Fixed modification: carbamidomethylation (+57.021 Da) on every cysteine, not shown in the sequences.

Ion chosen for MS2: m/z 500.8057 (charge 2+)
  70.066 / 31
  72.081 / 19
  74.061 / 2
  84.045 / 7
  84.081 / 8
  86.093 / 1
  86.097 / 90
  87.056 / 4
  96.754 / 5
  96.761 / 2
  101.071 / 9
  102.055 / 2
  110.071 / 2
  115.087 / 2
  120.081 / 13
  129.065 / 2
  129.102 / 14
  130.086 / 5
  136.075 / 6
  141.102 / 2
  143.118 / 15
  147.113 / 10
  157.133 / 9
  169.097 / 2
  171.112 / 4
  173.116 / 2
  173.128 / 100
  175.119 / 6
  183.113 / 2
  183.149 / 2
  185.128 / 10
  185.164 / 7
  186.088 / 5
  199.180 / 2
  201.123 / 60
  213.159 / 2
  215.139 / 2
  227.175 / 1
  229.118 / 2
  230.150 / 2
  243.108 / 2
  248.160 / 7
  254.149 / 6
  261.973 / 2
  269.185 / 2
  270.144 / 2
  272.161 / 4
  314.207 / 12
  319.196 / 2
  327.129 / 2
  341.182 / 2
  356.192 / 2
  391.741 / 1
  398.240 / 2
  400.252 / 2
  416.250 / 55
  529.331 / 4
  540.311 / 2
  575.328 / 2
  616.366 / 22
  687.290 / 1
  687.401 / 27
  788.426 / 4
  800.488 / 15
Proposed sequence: SLLASIPATK, probability 99%
Modified residues: none
Precursor mass error: +0.4 ppm
Matched intensity: 78%
Backbone bonds with an ion: 8 of 9
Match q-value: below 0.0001
Fragment annotation:
y1+ 147.113
y2+ 248.160
y3+ 319.196
y4+ 416.250
y5+ 529.331
y6+ 616.366
y7+ 687.401
y8+ 800.488
b2+ 201.123
b3+ 314.207
y1-H2O+ 129.102
y1-NH3+ 130.086
y2-H2O+ 230.150
y4-H2O+ 398.240
y8-H2O++ 391.741
b2-H2O+ 183.113
a2+ 173.128
int. PA-CO 141.102
int. LA-CO 157.133
int. PA 169.097
int. LA 185.128
int. LL-CO 199.180
int. LL 227.175
int. LAS-H2O 254.149
int. PAT 270.144
int. LAS 272.161
imm(P) 70.066
imm(T) 74.061
imm(K-NH3) 84.081
imm(L/I) 86.097

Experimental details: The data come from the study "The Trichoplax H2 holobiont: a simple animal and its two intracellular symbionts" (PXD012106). The sample was taken from Trichoplax sp. H2. Sample details: material: whole animals. The proteins were cleaved with trypsin. Acquisition details: instrument Q Exactive, fragmentation HCD.